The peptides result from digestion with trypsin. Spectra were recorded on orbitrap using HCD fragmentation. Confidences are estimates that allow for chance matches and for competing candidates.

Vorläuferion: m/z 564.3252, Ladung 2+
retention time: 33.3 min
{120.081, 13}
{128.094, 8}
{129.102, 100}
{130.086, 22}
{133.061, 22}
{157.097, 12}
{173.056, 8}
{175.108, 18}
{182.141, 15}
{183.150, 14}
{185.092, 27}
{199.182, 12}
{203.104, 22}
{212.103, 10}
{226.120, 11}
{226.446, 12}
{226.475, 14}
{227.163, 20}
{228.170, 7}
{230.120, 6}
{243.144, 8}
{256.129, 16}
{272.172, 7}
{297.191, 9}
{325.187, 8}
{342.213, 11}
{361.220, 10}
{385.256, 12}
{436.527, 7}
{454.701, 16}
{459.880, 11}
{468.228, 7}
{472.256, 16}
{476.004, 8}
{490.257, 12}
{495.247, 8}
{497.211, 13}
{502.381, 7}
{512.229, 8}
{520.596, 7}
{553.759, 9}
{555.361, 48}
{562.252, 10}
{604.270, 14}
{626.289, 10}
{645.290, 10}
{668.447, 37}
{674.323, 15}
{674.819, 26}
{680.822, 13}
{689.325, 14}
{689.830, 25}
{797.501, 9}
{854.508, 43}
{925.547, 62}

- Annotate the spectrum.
  y2 272.172 | y3 385.256 | y5 555.361 | y6 668.447 | y8 854.508 | y9 925.547 | b2 203.104 | b2-H2O 185.092 | b3-H2O 256.129 | a2 175.108

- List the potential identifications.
  TTAGEIGILPR (0.99)

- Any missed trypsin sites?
  None present.

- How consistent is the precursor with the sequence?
  That is an error of +1.1 ppm, since the calculated m/z is 564.3246.

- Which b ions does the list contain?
  b2.

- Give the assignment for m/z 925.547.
  Peak m/z 925.547 -> y9: the last 9 residues (AGEIGILPR), charge 1+.